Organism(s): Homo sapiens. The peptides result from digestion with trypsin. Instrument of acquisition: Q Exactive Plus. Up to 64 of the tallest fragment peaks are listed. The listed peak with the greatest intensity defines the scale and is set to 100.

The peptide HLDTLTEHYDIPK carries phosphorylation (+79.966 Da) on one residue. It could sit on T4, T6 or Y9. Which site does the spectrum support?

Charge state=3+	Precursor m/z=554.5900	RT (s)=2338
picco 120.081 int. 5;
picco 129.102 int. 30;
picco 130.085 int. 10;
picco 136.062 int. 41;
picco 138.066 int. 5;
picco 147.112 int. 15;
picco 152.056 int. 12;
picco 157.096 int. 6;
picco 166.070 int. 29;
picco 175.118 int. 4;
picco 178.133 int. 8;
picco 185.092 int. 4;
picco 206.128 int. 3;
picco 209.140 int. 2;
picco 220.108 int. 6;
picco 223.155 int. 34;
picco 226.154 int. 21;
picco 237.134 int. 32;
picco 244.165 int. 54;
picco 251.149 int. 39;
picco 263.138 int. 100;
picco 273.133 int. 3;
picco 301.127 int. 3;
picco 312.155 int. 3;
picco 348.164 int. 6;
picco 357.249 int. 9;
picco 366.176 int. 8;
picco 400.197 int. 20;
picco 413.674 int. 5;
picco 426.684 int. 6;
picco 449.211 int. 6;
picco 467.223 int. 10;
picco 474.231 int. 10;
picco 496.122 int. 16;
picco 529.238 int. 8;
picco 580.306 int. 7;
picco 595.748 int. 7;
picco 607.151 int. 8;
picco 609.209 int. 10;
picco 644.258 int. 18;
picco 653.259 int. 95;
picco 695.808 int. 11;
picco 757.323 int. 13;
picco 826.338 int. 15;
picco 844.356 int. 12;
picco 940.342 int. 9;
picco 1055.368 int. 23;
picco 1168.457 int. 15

A modification at Y9 accounts for y6(2+) at 426.684 and b8(2+) at 474.231, whereas one at T6 does not. The observation of b4 at 467.223, b8(2+) at 474.231 and b5 at 580.306 is consistent with Y9 and inconsistent with T4. The modification is placed on Y9, which gives HLDTLTEHY(ph)DIPK.

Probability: 99%
Identified fragments:
653.26,b10(2+)
244.17,y2
251.15,b2
223.16,a2
129.10,y1-H2O
226.15,y2-H2O
644.26,b10-H2O(2+)
496.12,internal-HY(ph)D
147.11,y1
474.23,b8(2+)
130.09,y1-NH3
609.21,internal-HY(ph)DI
467.22,b4
357.25,y3
366.18,b3
595.75,b9(2+)
580.31,b5
426.68,y6(2+)
449.21,b4-H2O
348.16,b3-H2O